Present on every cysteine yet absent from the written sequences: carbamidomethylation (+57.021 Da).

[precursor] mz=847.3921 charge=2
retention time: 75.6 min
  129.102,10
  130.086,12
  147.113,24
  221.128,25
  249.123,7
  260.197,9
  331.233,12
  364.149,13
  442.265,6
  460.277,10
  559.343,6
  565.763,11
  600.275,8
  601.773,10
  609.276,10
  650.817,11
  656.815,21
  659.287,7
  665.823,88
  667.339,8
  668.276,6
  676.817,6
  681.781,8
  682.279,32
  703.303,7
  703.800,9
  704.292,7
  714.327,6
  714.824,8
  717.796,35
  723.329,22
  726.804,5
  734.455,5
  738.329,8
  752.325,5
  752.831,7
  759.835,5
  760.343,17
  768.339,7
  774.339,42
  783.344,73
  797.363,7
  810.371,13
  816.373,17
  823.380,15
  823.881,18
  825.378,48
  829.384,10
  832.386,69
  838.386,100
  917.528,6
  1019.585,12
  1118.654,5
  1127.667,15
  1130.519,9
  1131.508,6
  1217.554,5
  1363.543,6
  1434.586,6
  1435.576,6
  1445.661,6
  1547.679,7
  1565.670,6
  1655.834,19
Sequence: none found
Precursor neutral mass: 1692.770 Da

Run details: The sample comes from Synechocystis sp. PCC 6803 substr. GT-S. Sample conditions: treatment: BS3 chemical cross-linking. Digestion protease: trypsin. Data were collected on Q Exactive HF.